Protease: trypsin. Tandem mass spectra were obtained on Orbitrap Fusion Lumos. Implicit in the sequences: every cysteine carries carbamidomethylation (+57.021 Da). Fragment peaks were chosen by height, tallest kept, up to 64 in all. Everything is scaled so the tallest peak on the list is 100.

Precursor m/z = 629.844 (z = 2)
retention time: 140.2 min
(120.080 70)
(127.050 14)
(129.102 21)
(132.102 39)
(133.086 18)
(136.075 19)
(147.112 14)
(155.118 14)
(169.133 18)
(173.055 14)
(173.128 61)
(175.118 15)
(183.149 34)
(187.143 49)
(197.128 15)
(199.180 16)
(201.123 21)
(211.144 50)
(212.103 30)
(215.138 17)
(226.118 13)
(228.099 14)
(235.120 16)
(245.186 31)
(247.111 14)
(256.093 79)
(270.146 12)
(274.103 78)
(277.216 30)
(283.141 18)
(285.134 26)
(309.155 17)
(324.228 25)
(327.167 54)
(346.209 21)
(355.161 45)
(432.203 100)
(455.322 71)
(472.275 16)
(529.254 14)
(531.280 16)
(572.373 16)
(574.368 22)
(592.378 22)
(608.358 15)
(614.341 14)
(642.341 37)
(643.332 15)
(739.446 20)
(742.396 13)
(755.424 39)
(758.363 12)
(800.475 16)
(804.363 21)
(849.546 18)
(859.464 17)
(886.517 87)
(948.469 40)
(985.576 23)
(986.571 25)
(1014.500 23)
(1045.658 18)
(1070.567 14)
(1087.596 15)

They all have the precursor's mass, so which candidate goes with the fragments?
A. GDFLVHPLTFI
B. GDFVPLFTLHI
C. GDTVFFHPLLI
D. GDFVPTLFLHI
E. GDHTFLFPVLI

Answer: C, GDTVFFHPLLI. Matched b and y ions: 2 for A, 2 for B, 11 for C, 2 for D and 4 for E.

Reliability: 99%
Interpreted peaks:
132.102 → y1
245.186 → y2
455.322 → y4
592.378 → y5
739.446 → y6
886.517 → y7
985.576 → y8
173.055 → b2
274.103 → b3
804.363 → b7
1014.500 → b9
256.093 → b3-H2O
355.161 → b4-H2O
324.228 → int(PLL)
432.203 → int(FFH)
529.254 → int(FFHP)
120.080 → Imm-F